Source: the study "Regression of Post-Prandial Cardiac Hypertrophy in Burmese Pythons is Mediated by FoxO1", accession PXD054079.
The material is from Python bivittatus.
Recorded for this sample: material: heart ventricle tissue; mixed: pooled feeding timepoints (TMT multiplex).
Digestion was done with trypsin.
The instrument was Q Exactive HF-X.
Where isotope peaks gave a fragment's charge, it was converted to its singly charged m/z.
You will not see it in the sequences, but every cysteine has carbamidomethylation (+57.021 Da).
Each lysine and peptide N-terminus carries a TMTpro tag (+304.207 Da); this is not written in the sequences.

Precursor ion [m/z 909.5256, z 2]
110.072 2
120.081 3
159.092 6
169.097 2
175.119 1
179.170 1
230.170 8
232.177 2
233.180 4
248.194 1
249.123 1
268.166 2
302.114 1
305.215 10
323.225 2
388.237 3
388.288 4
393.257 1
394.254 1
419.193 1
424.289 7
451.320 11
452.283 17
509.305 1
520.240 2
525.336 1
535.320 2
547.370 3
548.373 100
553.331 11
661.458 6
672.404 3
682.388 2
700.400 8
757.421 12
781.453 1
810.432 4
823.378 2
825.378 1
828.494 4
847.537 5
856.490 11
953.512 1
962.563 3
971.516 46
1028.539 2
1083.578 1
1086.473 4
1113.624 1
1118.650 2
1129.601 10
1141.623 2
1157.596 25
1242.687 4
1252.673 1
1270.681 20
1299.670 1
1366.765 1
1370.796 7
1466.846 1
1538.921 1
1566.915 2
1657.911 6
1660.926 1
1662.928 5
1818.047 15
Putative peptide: FTFGVDWIPK
Reliability: 99%
Elemental formula: C77[13C]14H134N14[15N]4O20; Theoretical neutral mass: 1817.0373 Da; Explained intensity: 81%; Bonds covered: 9 of 9; From protein: Ubiquitin carboxyl-terminal hydrolase (USP13, A0A9F2KVL4); Protein positions: 523-532; Precursor neutral mass: 1817.037 Da
Annotated peaks: [(120.081, "Imm-F"), (159.092, "Imm-W"), (249.123, "internal TF"), (302.114, "internal DW"), (305.215, "tag ion"), (419.193, "internal FGVD"), (424.289, "a(1)"), (451.320, "y(1)"), (452.283, "b(1)"), (525.336, "a(2)"), (535.320, "b(2)-H2O"), (548.373, "y(2)"), (553.331, "b(2)"), (661.458, "y(3)"), (672.404, "a(3)"), (682.388, "b(3)-H2O"), (700.400, "b(3)"), (757.421, "b(4)"), (828.494, "a(5)"), (847.537, "y(4)"), (856.490, "b(5)"), (953.512, "b(6)-H2O"), (962.563, "y(5)"), (971.516, "b(6)"), (1118.650, "y(7)"), (1129.601, "a(7)"), (1157.596, "b(7)"), (1242.687, "a(8)"), (1252.673, "b(8)-H2O"), (1270.681, "b(8)"), (1366.765, "y(9)"), (1818.047, "p")]